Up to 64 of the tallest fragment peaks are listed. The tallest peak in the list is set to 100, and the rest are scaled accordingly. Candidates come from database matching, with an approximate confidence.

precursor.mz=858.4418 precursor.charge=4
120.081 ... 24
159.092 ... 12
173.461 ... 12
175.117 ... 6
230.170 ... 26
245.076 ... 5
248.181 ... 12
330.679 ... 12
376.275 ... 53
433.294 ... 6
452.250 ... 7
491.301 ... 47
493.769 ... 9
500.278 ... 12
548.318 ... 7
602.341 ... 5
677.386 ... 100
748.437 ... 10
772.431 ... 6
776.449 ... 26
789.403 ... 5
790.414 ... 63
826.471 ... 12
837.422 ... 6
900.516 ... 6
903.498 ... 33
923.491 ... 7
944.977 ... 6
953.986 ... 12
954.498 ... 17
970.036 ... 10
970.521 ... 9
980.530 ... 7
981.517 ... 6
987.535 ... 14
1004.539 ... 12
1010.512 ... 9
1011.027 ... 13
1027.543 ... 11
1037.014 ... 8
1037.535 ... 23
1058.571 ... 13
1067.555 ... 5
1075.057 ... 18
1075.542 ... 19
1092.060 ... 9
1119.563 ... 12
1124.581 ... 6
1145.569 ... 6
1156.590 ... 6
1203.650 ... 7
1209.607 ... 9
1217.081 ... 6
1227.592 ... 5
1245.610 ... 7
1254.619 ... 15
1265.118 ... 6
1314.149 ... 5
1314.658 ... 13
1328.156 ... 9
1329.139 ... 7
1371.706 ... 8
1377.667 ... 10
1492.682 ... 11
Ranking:
- (tmt)-TSSGDILTDEEN(deam)GK(tmt)IEGTGSGFVWDK(tmt): 98%
Molecular formula: C141[13C]12H239N32[15N]3O53
Calculated mass: 3429.7396 Da
Cleavages seen: 18 of 25
Stretches of unproven order: T1-I6, G13-K14, G17-T18
Annotation:
| m/z | ion |
|---|---|
| 120.081 | imm F |
| 159.092 | imm W |
| 230.170 | whole tag |
| 245.076 | internal DE |
| 330.679 | y(3)-NH3^2 |
| 376.275 | y(1) |
| 491.301 | y(2) |
| 677.386 | y(3) |
| 776.449 | y(4) |
| 790.414 | b(6) |
| 903.498 | b(7) |
| 944.977 | b(14)-H2O^2 |
| 953.986 | b(14)^2 |
| 970.036 | y(14)^2 |
| 980.530 | y(6) |
| 1004.539 | b(8) |
| 1010.512 | b(15)^2 |
| 1027.543 | y(15)^2 |
| 1067.555 | y(7) |
| 1075.057 | b(16)^2 |
| 1092.060 | y(16)^2 |
| 1119.563 | b(9) |
| 1124.581 | y(8) |
| 1145.569 | b(18)-NH3^2 |
| 1156.590 | y(17)^2 |
| 1217.081 | b(20)-H2O^2 |
| 1245.610 | b(21)-H2O^2 |
| 1254.619 | b(21)^2 |
| 1328.156 | b(22)^2 |
| 1377.667 | b(11) |
| 1492.682 | b(12) |

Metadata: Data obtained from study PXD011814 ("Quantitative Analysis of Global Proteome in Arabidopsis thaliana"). The sample analysed here came from Arabidopsis thaliana. Experimental condition: material: seedling. Digest: trypsin. Peptides were fragmented with HCD and the spectra were recorded on Q Exactive.